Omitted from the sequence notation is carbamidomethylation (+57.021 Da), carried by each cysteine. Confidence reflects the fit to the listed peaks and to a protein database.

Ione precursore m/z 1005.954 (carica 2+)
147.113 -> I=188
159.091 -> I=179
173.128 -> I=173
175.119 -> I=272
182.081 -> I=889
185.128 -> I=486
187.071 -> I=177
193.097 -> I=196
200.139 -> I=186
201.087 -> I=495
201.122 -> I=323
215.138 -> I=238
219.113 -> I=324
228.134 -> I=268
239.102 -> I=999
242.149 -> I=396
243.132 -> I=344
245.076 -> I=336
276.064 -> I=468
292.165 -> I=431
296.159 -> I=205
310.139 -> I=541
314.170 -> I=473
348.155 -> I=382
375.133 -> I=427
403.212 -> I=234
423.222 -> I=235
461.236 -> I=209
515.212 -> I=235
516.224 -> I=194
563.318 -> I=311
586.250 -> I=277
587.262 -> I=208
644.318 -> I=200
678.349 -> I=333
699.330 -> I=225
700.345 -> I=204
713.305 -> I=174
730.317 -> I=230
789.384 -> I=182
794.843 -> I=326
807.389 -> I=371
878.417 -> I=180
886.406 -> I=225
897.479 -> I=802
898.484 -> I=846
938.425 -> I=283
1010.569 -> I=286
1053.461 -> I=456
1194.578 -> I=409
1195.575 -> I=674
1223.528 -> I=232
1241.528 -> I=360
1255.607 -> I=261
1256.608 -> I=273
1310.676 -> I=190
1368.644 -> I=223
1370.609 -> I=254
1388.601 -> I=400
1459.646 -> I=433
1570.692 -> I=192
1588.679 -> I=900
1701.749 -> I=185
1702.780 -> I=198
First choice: YKSLADEMDSTFAELAGY 99%
Formula: C89H131N19O32S | Calculated monoisotopic mass: 2009.8928 Da | Intensity explained: 45% | Bonds covered: 13 of 17 | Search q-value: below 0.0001 | Neutral mass: 2009.893 Da | Residues whose order the peaks leave open: Y1-K2, S3-A5, S10-T11
Matched peaks: 182.08 = y1 | 239.10 = y2 | 242.15 = int(LAG) | 292.17 = b2 | 296.16 = int(AEL-H2O) | 310.14 = y3 | 314.17 = int(AEL) | 348.16 = int(FAE) | 423.22 = y4 | 461.24 = int(FAEL) | 563.32 = b5 | 678.35 = b6 | 730.32 = b13^2 | 789.38 = b7-H2O | 794.84 = b14^2 | 807.39 = b7 | 938.43 = b8 | 1053.46 = b9 | 1223.53 = b11-H2O | 1241.53 = b11 | 1388.60 = b12 | 1459.65 = b13 | 1588.68 = b14 | 1701.75 = b15

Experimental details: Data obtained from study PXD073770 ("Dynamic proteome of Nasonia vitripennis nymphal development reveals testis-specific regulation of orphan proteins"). Organism: Nasonia vitripennis. For digestion, trypsin was used. For these measurements the instrument was Q Exactive HF.